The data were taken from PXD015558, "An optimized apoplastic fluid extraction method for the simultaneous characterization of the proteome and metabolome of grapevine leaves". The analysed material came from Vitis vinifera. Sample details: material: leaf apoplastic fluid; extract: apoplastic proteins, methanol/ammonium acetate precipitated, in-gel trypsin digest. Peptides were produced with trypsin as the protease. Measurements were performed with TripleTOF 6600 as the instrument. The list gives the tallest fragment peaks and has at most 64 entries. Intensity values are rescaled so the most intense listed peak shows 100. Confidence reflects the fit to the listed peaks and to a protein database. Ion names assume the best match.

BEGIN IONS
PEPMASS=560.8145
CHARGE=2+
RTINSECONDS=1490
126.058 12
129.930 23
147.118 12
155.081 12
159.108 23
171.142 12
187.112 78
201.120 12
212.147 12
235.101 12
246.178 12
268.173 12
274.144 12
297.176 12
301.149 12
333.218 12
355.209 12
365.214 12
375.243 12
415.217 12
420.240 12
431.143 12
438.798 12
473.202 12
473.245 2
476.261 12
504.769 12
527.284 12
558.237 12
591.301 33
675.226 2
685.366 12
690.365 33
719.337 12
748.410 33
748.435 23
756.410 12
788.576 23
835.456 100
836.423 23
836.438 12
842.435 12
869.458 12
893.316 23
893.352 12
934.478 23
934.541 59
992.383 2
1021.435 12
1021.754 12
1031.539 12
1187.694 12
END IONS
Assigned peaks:
147.118  y1
159.108  a2
187.112  b2
246.178  y2
268.173  b3-H2O
274.144  SVS internal
333.218  y3
355.209  b4-H2O
420.240  y4
748.410  y7
835.456  y8
934.541  y9
Call: VSVSSQISSVK
Estimated probability: 99%
Modifications: none; Formula: C47H85N13O18; Error: +0.8 ppm; Precursor neutral mass: 1119.614 Da; Residues whose order the peaks leave open: V1-S2, S5-I7